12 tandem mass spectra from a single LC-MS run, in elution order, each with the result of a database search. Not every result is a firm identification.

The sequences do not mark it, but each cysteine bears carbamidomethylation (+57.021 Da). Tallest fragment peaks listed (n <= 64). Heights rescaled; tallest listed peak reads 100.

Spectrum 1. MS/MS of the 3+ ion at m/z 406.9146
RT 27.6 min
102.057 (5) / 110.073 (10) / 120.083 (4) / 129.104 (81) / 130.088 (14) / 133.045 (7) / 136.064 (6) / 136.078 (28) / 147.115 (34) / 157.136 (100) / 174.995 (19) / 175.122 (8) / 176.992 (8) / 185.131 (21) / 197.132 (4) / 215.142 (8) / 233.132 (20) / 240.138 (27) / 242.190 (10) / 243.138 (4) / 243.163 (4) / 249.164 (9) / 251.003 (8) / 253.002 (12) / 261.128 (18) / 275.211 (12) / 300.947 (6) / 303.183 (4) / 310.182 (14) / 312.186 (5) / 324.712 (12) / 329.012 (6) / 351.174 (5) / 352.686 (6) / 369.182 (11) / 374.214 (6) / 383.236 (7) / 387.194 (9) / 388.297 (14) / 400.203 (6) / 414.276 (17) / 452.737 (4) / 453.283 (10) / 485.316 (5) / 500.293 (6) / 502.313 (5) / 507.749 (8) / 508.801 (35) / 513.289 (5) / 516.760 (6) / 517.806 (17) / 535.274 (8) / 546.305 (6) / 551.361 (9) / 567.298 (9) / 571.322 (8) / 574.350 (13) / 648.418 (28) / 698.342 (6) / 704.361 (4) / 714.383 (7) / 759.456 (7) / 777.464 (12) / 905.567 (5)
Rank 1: AIEKEPYLKK
How sure: 0.50
Alternatives: ALEKEPYLKK (prob. 0.50)
Peak assignments for the first candidate: 157.14 is a2, 129.10 is y1-H2O, 508.80 is y8-H2O++, 147.12 is y1, 648.42 is y5, 136.08 is immonium Y, 185.13 is b2, 233.13 is PY-CO internal, 261.13 is PY internal, 517.81 is y8++, 130.09 is y1-NH3, 388.30 is y3, 574.35 is y9++, 777.46 is y6, 275.21 is y2, 324.71 is y5++, 369.18 is EKE-H2O internal, 453.28 is y7++, 242.19 is LK internal, 387.19 is EKE internal, 551.36 is y4, 571.32 is b5, 215.14 is IE-CO internal, 759.46 is y6-H2O, 383.24 is y9+++, 374.21 is PYL internal, 102.06 is immonium E, 502.31 is PYLK internal, 905.57 is y7, 243.14 is IE internal

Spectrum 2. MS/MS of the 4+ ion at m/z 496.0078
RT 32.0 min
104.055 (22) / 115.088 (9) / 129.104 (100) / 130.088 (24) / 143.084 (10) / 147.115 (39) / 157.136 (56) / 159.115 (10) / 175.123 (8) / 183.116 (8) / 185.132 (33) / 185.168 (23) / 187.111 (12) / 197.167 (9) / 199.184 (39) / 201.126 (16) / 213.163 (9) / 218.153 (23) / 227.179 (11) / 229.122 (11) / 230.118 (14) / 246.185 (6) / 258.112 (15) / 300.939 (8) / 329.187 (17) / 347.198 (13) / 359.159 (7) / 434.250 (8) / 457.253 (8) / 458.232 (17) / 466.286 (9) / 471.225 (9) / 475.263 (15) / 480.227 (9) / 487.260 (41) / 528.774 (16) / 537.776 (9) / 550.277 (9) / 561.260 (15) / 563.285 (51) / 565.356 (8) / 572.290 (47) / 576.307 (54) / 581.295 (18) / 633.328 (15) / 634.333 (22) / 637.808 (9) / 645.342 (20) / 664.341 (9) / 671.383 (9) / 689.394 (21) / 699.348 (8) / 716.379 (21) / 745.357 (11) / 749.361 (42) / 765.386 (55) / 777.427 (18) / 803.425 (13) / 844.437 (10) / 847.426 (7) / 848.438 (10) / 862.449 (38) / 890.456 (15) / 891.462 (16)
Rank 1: ALVEAHHSQTSMLTQEAK
How sure: 0.99
Molecular formula: C83H137N25O29S
Monoisotopic mass: 1979.9735 Da
Precursor error: +14.4 ppm
Bonds covered: 9 of 17
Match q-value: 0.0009
Peak assignments: 129.10 is y1-H2O, 157.14 is a2, 576.31 is y5, 572.29 is b11-H2O++, 147.12 is y1, 185.13 is b2, 130.09 is y1-NH3, 185.17 is LV-CO internal, 218.15 is y2, 104.06 is immonium M, 689.39 is y6, 581.30 is b11++, 329.19 is y3-H2O, 458.23 is y4-NH3, 528.77 is b10-H2O++, 201.13 is y2-NH3, 258.11 is QE internal, 475.26 is y4, 230.12 is QT internal, 347.20 is y3, 229.12 is VE internal, 637.81 is b12-H2O++, 213.16 is LV internal, 537.78 is b10++, 671.38 is y6-H2O, 359.16 is TQE internal
Another precursor seems to contribute: KLDAEGMVK (2+), giving 246.19 is y2, 434.25 is y4, 634.33 is y6, 749.36 is y7, 844.44 is b8, 862.45 is y8

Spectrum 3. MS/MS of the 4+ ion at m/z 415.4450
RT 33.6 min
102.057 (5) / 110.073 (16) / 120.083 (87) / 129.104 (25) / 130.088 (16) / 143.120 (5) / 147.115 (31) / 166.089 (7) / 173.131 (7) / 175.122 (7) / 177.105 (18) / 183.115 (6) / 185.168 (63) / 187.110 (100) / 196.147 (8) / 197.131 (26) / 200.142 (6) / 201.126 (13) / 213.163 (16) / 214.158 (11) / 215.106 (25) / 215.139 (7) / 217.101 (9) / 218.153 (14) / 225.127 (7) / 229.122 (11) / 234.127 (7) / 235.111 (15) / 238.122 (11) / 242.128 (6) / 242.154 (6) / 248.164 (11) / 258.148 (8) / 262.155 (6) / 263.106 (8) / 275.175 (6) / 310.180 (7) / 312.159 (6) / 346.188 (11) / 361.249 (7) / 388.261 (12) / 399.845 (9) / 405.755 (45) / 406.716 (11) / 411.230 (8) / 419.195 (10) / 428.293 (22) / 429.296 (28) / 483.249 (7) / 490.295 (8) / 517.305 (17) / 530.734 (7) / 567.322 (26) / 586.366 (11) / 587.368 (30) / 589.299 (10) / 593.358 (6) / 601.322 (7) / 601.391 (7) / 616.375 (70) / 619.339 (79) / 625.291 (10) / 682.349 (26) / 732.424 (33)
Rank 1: LNFSHGDFEEHGNR
How sure: 0.90
Molecular formula: C71H99N23O24
Monoisotopic mass: 1657.7233 Da
Precursor error: +16.6 ppm
Bonds covered: 5 of 13
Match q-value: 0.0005
Peak assignments: 120.08 is immonium F, 110.07 is immonium H, 346.19 is y3, 399.85 is y10+++, 175.12 is y1, 483.25 is y4, 530.73 is y9++, 200.14 is a2, 242.13 is y4++, 102.06 is immonium E
Another precursor seems to contribute: VIEELTK (2+), giving 147.12 is y1, 213.16 is b2, 248.16 is y2, 361.25 is y3, 490.30 is y4, 619.34 is y5, 732.42 is y6

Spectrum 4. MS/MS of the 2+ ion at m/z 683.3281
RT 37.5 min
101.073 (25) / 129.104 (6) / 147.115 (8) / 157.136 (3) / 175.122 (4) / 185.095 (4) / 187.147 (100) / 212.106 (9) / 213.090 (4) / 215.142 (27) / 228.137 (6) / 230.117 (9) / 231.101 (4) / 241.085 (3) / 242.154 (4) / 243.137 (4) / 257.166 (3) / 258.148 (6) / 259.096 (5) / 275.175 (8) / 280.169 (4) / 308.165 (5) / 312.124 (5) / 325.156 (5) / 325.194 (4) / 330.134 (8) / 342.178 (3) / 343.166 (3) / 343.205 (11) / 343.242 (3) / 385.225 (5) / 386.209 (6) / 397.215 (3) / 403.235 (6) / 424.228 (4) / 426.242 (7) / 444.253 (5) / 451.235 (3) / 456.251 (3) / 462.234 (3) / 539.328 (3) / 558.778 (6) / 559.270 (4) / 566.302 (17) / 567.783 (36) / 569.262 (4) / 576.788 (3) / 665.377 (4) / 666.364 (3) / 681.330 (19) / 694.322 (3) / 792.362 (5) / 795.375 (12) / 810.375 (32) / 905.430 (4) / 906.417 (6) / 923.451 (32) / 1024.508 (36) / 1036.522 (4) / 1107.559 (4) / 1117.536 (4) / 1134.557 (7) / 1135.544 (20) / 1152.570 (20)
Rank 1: EEAIQTQDFER
How sure: 0.90
Molecular formula: C57H88N16O23
Monoisotopic mass: 1364.6208 Da
Precursor error: +15.2 ppm
Bonds covered: 6 of 10
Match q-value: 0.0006
Peak assignments: 101.07 is immonium Q, 795.38 is y6, 330.13 is b3, 312.12 is b3-H2O, 259.10 is b2, 1107.56 is y9, 175.12 is y1, 231.10 is a2, 905.43 is y7-H2O, 1036.52 is y8, 241.09 is b2-H2O, 451.24 is y3, 694.32 is y5
Another precursor seems to contribute: TIQTLEDYQQK (2+), giving 147.12 is y1, 215.14 is b2, 275.18 is y2, 343.21 is b3, 403.24 is y3, 444.25 is b4, 566.30 is y4, 681.33 is y5, 810.38 is y6, 1024.51 is y8, 1152.57 is y9

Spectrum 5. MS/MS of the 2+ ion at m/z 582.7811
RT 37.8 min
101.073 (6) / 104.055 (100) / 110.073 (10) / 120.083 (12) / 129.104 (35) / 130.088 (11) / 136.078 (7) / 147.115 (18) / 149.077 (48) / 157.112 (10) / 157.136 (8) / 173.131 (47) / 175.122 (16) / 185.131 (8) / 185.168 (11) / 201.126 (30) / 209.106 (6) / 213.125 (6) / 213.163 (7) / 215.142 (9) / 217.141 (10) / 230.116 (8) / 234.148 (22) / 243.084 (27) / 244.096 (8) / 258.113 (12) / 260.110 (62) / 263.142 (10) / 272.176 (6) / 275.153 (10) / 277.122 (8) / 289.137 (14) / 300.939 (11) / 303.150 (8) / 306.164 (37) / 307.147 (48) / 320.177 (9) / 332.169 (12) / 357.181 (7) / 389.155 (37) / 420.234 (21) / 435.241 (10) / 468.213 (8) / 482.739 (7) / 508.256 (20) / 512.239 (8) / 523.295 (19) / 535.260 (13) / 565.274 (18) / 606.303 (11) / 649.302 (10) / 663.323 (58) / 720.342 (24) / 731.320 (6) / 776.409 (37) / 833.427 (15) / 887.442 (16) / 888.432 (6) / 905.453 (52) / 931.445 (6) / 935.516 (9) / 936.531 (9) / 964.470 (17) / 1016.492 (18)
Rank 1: MQELGADICK
How sure: 0.99
Molecular formula: C47H81N13O17S2
Monoisotopic mass: 1163.5315 Da
Precursor error: +13.9 ppm
Bonds covered: 8 of 9
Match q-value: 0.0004
Peak assignments: 104.06 is immonium M, 260.11 is b2, 663.32 is y6, 905.45 is y8, 307.15 is y2, 776.41 is y7, 389.16 is b3, 129.10 is y1-H2O, 243.08 is b2-NH3, 420.23 is y3, 508.26 is y9-H2O++, 1016.49 is y9-NH3, 147.12 is y1, 887.44 is y8-H2O, 289.14 is y2-H2O, 535.26 is y4, 258.11 is QE internal, 606.30 is y5, 130.09 is y1-NH3, 244.10 is GAD internal, 230.12 is QE-CO internal, 357.18 is LGAD internal, 101.07 is immonium Q, 888.43 is y8-NH3

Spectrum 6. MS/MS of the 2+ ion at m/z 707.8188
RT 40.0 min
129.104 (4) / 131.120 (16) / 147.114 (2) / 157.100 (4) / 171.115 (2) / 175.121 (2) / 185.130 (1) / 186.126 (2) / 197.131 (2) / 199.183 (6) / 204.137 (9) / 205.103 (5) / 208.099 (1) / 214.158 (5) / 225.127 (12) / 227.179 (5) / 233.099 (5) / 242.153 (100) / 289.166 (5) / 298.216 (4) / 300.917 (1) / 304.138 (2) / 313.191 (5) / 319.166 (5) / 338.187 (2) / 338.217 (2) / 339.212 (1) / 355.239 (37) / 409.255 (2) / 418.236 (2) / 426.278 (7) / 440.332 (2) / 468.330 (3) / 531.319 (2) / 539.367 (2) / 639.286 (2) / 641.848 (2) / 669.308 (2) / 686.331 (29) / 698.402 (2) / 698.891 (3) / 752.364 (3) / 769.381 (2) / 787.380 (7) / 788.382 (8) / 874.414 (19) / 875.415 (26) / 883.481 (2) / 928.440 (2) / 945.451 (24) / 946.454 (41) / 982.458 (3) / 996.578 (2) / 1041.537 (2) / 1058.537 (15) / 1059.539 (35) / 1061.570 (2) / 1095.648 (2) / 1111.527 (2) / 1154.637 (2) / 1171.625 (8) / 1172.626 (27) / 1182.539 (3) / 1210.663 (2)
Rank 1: TMAETELADDYR
How sure: 0.90
Molecular formula: C58H91N15O24S
Monoisotopic mass: 1413.6082 Da
Precursor error: +10.5 ppm
Bonds covered: 7 of 11
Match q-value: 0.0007
Peak assignments: 205.10 is a2, 233.10 is b2, 1182.54 is y10, 982.46 is y8, 752.36 is y6, 639.29 is y5, 338.19 is y2, 175.12 is y1, 304.14 is b3, 1111.53 is y9
Another precursor seems to contribute: LQIIASTPGNENR (2+), giving 242.15 is b2, 289.17 is y2, 355.24 is b3, 686.33 is y6, 787.38 is y7, 874.41 is y8, 945.45 is y9, 1058.54 is y10, 1171.63 is y11

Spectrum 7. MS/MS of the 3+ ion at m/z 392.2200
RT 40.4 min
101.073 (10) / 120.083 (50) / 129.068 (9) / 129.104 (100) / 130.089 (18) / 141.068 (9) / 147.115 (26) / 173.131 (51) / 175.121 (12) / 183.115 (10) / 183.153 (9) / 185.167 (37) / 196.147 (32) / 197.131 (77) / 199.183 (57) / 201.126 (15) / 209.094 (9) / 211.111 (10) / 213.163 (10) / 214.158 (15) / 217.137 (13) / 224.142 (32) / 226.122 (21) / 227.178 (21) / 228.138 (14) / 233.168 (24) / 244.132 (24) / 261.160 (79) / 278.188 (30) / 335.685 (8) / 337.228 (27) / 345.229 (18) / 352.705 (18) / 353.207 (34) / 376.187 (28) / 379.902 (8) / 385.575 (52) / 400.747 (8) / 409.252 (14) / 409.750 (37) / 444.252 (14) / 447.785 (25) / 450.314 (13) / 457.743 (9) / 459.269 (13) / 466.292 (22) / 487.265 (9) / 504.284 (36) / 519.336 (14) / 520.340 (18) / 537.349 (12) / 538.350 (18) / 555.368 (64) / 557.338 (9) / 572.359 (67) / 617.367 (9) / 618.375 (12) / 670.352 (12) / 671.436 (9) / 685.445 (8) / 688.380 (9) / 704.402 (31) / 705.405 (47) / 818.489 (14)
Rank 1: FLPFHEGVTK
How sure: 0.85
Molecular formula: C57H83N13O14
Monoisotopic mass: 1173.6182 Da
Precursor error: +16.9 ppm
Bonds covered: 3 of 9
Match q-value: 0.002
Peak assignments: 129.10 is y1-H2O, 261.16 is b2, 120.08 is immonium F, 147.12 is y1, 233.17 is a2, 130.09 is y1-NH3, 670.35 is y6, 457.74 is y8++, 487.27 is b4-H2O, 335.69 is y6++
Another precursor seems to contribute: QLLLSIKDNK (3+), giving 376.19 is y3, 504.28 is y4, 617.37 is y5, 704.40 is y6

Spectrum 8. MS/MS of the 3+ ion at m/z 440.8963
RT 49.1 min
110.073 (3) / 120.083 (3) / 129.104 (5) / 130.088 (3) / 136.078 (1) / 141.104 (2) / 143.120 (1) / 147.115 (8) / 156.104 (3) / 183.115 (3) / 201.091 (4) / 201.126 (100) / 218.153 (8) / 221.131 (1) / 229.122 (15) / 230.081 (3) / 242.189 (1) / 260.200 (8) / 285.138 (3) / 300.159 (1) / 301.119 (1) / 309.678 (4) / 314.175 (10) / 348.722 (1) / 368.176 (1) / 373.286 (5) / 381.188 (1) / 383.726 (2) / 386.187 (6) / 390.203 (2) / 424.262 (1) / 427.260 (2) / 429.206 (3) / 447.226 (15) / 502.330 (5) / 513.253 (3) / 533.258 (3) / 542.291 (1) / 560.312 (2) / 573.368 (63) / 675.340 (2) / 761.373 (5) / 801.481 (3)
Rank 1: TFHFIDIGGDAK
How sure: 0.99
Molecular formula: C61H89N15O18
Monoisotopic mass: 1319.6510 Da
Precursor error: +12.1 ppm
Bonds covered: 8 of 11
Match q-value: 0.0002
Peak assignments: 201.13 is y2-NH3, 229.12 is ID internal, 447.23 is y5, 147.12 is y1, 218.15 is y2, 386.19 is b3, 129.10 is y1-H2O, 761.37 is b6, 513.25 is HFID internal, 533.26 is b4, 285.14 is FH internal, 130.09 is y1-NH3, 110.07 is immonium H, 120.08 is immonium F, 230.08 is GGD internal, 560.31 is y6, 390.20 is y4, 675.34 is y7, 221.13 is a2, 368.18 is b3-H2O, 301.12 is GGDA internal, 381.19 is b6++

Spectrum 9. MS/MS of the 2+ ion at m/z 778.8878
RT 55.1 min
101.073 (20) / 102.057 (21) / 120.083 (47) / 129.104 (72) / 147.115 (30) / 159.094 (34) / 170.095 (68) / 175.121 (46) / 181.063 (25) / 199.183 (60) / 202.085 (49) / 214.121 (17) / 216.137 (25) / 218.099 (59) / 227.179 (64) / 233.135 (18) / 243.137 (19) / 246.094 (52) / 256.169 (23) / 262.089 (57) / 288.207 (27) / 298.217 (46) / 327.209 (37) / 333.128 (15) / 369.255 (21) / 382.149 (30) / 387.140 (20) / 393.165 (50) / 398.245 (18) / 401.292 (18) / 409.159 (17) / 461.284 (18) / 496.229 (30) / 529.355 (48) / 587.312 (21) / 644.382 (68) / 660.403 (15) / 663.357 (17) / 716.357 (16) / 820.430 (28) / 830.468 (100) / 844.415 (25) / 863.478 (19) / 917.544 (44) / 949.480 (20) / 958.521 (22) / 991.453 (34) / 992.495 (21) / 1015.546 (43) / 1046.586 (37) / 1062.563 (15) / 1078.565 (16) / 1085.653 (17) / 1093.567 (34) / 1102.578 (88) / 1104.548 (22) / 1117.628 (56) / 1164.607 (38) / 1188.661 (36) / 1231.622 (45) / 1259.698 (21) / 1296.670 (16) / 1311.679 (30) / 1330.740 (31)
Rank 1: NMFATESIW[Oxidation]NSIK
How sure: 0.95
Molecular formula: C69H105N17O22S
Monoisotopic mass: 1555.7341 Da
Precursor error: +17.3 ppm
Bonds covered: 6 of 12
Peak assignments: 129.10 is y1-H2O, 218.10 is a2, 246.09 is b2, 393.17 is b3, 120.08 is immonium F, 1164.61 is y10, 1093.57 is y9, 159.09 is immonium W, 147.12 is y1, 1311.68 is y11, 102.06 is immonium E, 863.48 is y7, 663.36 is y5
Another precursor seems to contribute: SKEELEQM[Oxidation]IESGQWDQLLR (3+), giving 175.12 is y1, 216.14 is b2, 288.21 is y2, 401.29 is y3, 529.36 is y4, 587.31 is b5, 644.38 is y5, 716.36 is b6, 830.47 is y6, 844.42 is b7, 958.52 is y7, 991.45 is b8, 1015.55 is y8, 1102.58 is y9, 1104.55 is b9, 1231.62 is y10

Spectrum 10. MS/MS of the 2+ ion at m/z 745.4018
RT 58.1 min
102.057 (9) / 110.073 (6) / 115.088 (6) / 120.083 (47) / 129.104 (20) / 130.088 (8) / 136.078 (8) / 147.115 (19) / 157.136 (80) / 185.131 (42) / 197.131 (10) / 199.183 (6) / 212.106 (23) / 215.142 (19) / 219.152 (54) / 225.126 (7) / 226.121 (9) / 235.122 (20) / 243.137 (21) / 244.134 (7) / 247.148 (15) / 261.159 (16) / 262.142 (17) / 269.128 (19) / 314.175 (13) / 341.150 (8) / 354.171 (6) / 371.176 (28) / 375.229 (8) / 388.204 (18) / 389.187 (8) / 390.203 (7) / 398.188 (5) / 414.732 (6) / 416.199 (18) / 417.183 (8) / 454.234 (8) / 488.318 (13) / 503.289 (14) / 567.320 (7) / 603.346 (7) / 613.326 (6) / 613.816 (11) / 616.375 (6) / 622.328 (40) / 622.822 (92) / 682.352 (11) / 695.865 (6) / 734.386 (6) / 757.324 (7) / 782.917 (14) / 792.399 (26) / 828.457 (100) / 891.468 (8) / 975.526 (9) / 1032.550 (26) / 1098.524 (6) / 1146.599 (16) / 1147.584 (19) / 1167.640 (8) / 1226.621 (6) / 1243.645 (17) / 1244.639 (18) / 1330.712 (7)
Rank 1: VFPNGFPQDLLDK
How sure: 0.99
Molecular formula: C70H104N16O20
Monoisotopic mass: 1488.7613 Da
Precursor error: +18.6 ppm
Bonds covered: 11 of 12
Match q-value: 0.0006
Peak assignments: 828.46 is y7, 219.15 is a2, 120.08 is immonium F, 622.33 is y11++, 1032.55 is y9, 129.10 is y1-H2O, 147.12 is y1, 269.13 is PNG internal, 1244.64 is y11 M+1, 416.20 is FPNG internal, 262.14 is y2, 1243.65 is y11, 1146.60 is y10, 247.15 is b2, 488.32 is y4, 682.35 is PQDLLD internal, 613.82 is y11-NH3++, 975.53 is y8, 454.23 is PQDL internal, 130.09 is y1-NH3, 375.23 is y3, 341.15 is PQD internal, 567.32 is PQDLL internal, 603.35 is y5, 244.13 is y2-H2O, 695.87 is y12++, 613.33 is y11-H2O++, 1226.62 is y11-NH3, 414.73 is y7++
Another precursor seems to contribute: ALELELPHYSTYSLILENK (3+), giving 185.13 is b2, 261.16 is y2, 314.18 is b3, 390.20 is y3, 503.29 is y4, 616.38 is y5, 1167.64 is y10, 1330.71 is y11

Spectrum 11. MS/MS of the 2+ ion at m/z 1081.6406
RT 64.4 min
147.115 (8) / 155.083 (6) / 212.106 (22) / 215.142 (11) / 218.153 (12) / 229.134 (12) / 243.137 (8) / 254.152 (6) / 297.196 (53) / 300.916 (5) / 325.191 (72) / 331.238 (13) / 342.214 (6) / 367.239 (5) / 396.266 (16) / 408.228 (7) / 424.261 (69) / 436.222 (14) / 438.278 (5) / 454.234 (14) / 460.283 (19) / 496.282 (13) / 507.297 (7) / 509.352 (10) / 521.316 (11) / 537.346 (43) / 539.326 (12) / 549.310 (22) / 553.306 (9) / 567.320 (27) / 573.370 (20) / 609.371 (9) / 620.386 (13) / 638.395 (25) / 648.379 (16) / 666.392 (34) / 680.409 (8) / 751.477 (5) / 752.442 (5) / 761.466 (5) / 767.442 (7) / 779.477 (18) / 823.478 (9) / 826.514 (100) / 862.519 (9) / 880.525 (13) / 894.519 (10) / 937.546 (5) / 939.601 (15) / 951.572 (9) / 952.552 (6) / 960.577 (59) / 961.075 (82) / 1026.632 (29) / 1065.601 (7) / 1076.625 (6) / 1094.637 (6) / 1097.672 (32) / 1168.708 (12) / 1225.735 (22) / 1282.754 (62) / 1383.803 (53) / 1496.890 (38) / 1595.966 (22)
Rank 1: ELPGGIVLTGGAASLPGVIELAK
How sure: 0.99
Molecular formula: C98H168N24O30
Monoisotopic mass: 2161.2358 Da
Precursor error: +14.3 ppm
Bonds covered: 17 of 22
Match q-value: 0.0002
Peak assignments: 826.51 is y8, 961.08 is y21++ M+1, 325.19 is LPGG internal, 424.26 is PGGIV internal, 1282.75 is y14, 960.58 is y21++, 1383.80 is y15, 537.35 is PGGIVL internal, 1496.89 is y16, 666.39 is b7, 1097.67 is y11, 1026.63 is y10, 567.32 is b6, 638.40 is a7, 1225.74 is y13, 1595.97 is y17, 549.31 is b6-H2O, 212.11 is PGG internal, 573.37 is y5, 460.28 is y4, 779.48 is b8, 648.38 is b7-H2O, 939.60 is y9, 436.22 is b5-H2O, 454.23 is b5, 496.28 is PGVIE internal, 331.24 is y3, 880.53 is b9, 1168.71 is y12, 539.33 is a6, 218.15 is y2, 215.14 is a2, 609.37 is PGVIEL internal, 862.52 is b9-H2O, 951.57 is y21-H2O++, 243.14 is b2, 147.12 is y1, 1065.60 is b12, 155.08 is PG internal, 254.15 is PGV internal, 367.24 is LPGV internal, 751.48 is a8, 761.47 is b8-H2O, 937.55 is b10

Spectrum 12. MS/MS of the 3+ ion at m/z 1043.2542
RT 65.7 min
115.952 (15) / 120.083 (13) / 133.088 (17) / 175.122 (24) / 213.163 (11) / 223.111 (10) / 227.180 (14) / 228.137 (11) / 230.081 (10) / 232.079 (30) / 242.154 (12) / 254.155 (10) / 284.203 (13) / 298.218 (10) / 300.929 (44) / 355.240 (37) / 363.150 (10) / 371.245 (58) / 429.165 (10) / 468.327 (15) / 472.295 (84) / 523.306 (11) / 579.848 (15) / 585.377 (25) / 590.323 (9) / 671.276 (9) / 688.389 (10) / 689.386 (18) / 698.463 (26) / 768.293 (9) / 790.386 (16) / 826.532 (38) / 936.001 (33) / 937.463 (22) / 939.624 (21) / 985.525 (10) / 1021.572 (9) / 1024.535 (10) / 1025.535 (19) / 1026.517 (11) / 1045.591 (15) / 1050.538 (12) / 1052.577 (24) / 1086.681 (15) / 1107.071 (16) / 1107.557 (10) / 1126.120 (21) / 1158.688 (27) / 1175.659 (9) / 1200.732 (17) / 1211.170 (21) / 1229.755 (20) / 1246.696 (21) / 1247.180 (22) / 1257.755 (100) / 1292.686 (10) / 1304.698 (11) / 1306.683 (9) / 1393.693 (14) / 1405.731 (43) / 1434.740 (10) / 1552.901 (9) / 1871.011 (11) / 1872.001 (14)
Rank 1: FTSPVRPFILVPSEDNQNFIQLITPVR
How sure: 0.90
Molecular formula: C145H227N37O40
Monoisotopic mass: 3126.6866 Da
Precursor error: +17.3 ppm
Bonds covered: 13 of 26
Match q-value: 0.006
Peak assignments: 1257.76 is b11, 472.30 is y4, 371.25 is y3, 826.53 is y7, 355.24 is IQL internal, 936.00 is y16++, 1158.69 is b10, 698.46 is y6, 585.38 is y5, 175.12 is y1, 939.62 is y8, 1229.76 is a11, 1200.73 is y10, 1086.68 is y9, 1045.59 is b9, 468.33 is IQLI internal, 579.85 is b10++, 1872.00 is y16 M+1, 120.08 is immonium F, 523.31 is b9++, 228.14 is y4-NH3++, 1871.01 is y16, 985.53 is y17++, 429.17 is PSED internal, 688.39 is b6, 671.28 is PSEDNQ internal, 1552.90 is b14-H2O

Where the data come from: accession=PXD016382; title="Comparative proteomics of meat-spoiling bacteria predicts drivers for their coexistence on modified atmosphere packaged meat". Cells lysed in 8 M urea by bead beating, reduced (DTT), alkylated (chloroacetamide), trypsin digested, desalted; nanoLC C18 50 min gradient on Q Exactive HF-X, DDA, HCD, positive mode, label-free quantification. The enzyme used for digestion was trypsin. Instrument: Q Exactive HF-X; fragmentation: HCD.